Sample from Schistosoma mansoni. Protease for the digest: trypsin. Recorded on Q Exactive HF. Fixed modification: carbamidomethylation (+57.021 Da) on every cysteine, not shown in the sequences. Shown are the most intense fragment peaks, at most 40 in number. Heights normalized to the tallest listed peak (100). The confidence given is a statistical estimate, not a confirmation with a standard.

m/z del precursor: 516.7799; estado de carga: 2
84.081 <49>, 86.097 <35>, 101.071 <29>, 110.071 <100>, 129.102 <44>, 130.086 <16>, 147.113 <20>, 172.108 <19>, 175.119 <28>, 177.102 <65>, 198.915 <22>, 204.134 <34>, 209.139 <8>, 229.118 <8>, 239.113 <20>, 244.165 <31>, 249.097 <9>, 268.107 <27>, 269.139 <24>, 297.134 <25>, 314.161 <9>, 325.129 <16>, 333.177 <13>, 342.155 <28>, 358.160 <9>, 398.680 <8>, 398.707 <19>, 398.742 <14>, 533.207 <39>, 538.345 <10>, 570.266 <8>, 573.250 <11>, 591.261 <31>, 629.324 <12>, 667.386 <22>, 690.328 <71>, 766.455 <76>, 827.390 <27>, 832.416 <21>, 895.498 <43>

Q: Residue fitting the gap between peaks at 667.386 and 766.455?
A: The observed gap, 99.069, agrees with the residue mass of valine (V), 99.068.

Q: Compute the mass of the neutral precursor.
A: 1031.545 Da. Working: subtract the proton mass 1.00728 from the m/z, then multiply by 2.

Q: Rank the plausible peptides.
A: HEVEIIHR, very strong, 99%

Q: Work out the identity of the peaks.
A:
86.097: imm(L/I)
110.071: imm(H)
175.119: y1
239.113: a2
249.097: b2-H2O
358.160: int(EVE)
538.345: y4
667.386: y5
766.455: y6
895.498: y7

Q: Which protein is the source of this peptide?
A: Arrestin_C domain-containing protein (A0A3Q0KKE8), residues 515 to 522 (shared; other genes: 2).

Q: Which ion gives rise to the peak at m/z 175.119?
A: The peak at m/z 175.119 is the ion y1, which here means the last residue (R), charge 1+.

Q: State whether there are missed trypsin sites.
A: No, none.

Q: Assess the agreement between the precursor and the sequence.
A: The error is -5.8 ppm relative to the theoretical m/z of 516.7829.